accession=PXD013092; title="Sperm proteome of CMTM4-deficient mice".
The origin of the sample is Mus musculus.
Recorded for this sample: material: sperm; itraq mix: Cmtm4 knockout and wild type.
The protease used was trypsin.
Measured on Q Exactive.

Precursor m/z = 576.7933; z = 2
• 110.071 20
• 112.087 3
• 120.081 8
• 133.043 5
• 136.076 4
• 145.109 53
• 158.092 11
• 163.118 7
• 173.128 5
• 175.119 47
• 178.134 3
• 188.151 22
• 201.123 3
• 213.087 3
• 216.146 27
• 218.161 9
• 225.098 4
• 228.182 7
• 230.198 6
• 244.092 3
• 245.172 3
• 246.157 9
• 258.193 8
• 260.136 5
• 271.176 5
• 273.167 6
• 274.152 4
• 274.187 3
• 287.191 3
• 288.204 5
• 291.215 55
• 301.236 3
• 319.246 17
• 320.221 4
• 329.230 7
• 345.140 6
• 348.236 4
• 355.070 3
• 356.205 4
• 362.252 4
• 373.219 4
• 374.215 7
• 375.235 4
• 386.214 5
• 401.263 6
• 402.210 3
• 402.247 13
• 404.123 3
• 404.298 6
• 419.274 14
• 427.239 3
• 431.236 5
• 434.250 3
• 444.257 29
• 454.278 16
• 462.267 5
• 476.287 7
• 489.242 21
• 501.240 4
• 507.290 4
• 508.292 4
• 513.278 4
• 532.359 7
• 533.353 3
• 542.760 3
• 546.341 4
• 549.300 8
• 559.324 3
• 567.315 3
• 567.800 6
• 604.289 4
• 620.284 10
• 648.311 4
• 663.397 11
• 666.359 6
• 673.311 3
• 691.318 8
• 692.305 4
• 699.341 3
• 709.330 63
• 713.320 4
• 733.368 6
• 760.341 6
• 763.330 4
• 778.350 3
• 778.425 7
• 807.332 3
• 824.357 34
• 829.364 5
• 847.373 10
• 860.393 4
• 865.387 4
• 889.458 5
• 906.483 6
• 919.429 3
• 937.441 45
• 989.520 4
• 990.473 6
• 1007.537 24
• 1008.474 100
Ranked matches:
#1 (itraq4)-ALDC(cam)SSSIR [firm]
PTMs: an iTRAQ 4-plex tag on the N-terminus and carbamidomethylation on C4; Molecular formula: C43[13C]3H81N14[15N]O17S; Precursor mass error: -0.5 ppm; Share of listed intensity explained: 42%; Organism: Mus musculus; Order not fixed by the main ion series: none
Peak annotations: 112.087 imm. R-NH3, 133.043 imm. C(cam), 145.109 tag ion, 158.092 y1-NH3, 175.119 y1, 188.151 a1, 216.146 b1, 271.176 y2-NH3, 288.204 y2, 301.236 a2, 329.230 b2, 375.235 y3, 444.257 b3, 462.267 y4, 549.300 y5, 604.289 b4, 673.311 b5-H2O, 691.318 b5, 692.305 y6-NH3, 709.330 y6, 760.341 b6-H2O, 778.350 b6, 807.332 y7-NH3, 824.357 y7, 847.373 b7-H2O, 865.387 b7, 919.429 y8-H2O, 937.441 y8